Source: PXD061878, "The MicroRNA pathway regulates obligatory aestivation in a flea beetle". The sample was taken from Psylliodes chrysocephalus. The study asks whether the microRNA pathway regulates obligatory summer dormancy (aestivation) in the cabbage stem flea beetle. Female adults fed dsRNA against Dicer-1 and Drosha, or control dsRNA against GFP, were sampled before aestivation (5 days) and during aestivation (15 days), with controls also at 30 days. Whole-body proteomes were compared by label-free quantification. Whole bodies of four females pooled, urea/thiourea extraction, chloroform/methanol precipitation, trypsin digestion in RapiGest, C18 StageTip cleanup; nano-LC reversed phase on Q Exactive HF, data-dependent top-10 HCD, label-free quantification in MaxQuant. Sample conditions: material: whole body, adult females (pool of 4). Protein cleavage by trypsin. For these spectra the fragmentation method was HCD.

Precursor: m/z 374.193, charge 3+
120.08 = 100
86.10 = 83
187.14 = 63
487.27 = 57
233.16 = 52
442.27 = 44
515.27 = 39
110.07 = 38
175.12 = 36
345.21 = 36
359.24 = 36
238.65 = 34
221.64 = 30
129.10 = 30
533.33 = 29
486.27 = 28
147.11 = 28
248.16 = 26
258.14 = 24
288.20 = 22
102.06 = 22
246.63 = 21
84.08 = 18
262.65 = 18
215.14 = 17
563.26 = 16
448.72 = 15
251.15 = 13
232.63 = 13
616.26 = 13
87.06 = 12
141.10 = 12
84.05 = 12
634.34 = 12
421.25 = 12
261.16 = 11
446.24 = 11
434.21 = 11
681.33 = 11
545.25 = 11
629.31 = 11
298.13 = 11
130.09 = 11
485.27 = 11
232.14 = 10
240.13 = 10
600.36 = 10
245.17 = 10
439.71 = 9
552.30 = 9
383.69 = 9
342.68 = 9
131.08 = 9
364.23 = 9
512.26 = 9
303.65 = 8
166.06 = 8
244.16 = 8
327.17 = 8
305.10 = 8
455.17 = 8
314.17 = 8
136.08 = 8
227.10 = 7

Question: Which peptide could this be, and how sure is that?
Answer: PASVHNPWGR
How sure: very strong, 98%
Not ruled out: none

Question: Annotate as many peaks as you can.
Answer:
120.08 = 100 [unassigned]
86.10 = 83 [unassigned]
187.14 = 63 [unassigned]
487.27 = 57 [unassigned]
233.16 = 52 [unassigned]
442.27 = 44 [unassigned]
515.27 = 39 [y4]
110.07 = 38 [imm. H]
175.12 = 36 [y1]
345.21 = 36 [unassigned]
359.24 = 36 [unassigned]
238.65 = 34 [unassigned]
221.64 = 30 [unassigned]
129.10 = 30 [unassigned]
533.33 = 29 [unassigned]
486.27 = 28 [unassigned]
147.11 = 28 [unassigned]
248.16 = 26 [unassigned]
258.14 = 24 [y4^2]
288.20 = 22 [unassigned]
102.06 = 22 [unassigned]
246.63 = 21 [b5^2]
84.08 = 18 [unassigned]
262.65 = 18 [unassigned]
215.14 = 17 [unassigned]
563.26 = 16 [unassigned]
448.72 = 15 [unassigned]
251.15 = 13 [unassigned]
232.63 = 13 [unassigned]
616.26 = 13 [unassigned]
87.06 = 12 [imm. N]
141.10 = 12 [a2]
84.05 = 12 [unassigned]
634.34 = 12 [unassigned]
421.25 = 12 [unassigned]
261.16 = 11 [unassigned]
446.24 = 11 [unassigned]
434.21 = 11 [unassigned]
681.33 = 11 [unassigned]
545.25 = 11 [unassigned]
629.31 = 11 [y5]
298.13 = 11 [unassigned]
130.09 = 11 [unassigned]
485.27 = 11 [unassigned]
232.14 = 10 [y2]
240.13 = 10 [unassigned]
600.36 = 10 [unassigned]
245.17 = 10 [unassigned]
439.71 = 9 [unassigned]
552.30 = 9 [unassigned]
383.69 = 9 [y6^2]
342.68 = 9 [unassigned]
131.08 = 9 [unassigned]
364.23 = 9 [unassigned]
512.26 = 9 [y9^2]
303.65 = 8 [b6^2]
166.06 = 8 [unassigned]
244.16 = 8 [unassigned]
327.17 = 8 [unassigned]
305.10 = 8 [unassigned]
455.17 = 8 [unassigned]
314.17 = 8 [unassigned]
136.08 = 8 [unassigned]
227.10 = 7 [unassigned]